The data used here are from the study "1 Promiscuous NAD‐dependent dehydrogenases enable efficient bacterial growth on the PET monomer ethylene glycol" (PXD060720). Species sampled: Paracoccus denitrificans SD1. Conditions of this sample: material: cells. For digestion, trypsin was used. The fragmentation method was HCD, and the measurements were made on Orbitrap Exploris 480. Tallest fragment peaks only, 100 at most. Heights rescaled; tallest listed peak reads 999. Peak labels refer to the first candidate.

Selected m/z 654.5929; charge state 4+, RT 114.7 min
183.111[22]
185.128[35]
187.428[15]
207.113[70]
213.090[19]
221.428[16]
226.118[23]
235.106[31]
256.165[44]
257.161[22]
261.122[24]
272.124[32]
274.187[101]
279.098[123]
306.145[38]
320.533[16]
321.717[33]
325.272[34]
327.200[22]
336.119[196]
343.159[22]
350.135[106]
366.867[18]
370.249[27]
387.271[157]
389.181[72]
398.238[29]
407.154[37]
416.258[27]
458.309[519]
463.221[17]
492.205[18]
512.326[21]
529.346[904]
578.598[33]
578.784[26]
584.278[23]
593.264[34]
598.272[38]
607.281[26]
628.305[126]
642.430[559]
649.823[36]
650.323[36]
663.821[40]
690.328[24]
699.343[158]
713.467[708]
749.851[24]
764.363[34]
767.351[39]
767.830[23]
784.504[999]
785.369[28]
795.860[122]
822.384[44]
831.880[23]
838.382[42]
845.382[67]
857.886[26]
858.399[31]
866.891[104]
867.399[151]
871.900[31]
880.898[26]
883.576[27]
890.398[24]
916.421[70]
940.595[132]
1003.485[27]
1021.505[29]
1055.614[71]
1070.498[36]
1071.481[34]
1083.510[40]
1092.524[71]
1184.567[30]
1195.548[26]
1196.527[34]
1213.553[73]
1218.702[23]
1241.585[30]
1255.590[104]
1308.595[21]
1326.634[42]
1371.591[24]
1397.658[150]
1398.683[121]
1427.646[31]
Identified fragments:
- 274.187: y2
- 387.271: y3
- 458.309: y4
- 529.346: y5
- 642.430: y6
- 321.717: y6^2
- 713.467: y7
- 784.504: y8
- 883.576: y9
- 940.595: y10
- 1055.614: y11
- 1218.702: y12
- 306.145: b3
- 492.205: b5
- 593.264: b6
- 1213.553: b12
- 607.281: b12^2
- 1326.634: b13
- 663.821: b13^2
- 1397.658: b14
- 699.343: b14^2
- 838.382: b16^2
- 866.891: b17^2
- 916.421: b18^2
- 257.161: y2-NH3
- 370.249: y3-NH3
- 512.326: y5-NH3
- 1195.548: b12-H2O
- 598.272: b12-H2O^2
- 690.328: b14-H2O^2
- 857.886: b17-H2O^2
- 185.128: internal LA
- 207.113: internal AY-CO
- 235.106: internal AY
- 256.165: internal AAI
- 272.124: internal DGV
- 279.098: internal YD
- 327.200: internal AAIA
- 336.119: internal YDG
- 343.159: internal DGVA
- 350.135: internal YGE
- 407.154: internal AYDG
- 463.221: internal LAYD
- 867.399: b17^2 iso1
Top hit: AAYGETPHELGSLAYDGVAAIAALVR
Reliability: 99%
Modified residues: none
Elemental formula: C117H183N31O37
Calculated monoisotopic mass: 2614.3391 Da
Precursor mass error: +1.3 ppm
Intensity explained: 78%
Bond coverage: 16 of 25
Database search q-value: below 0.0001
Taxon: Paracoccus denitrificans
Order not fixed by the main ion series: A1-Y3, G4-E5, P7-S12, V25-R26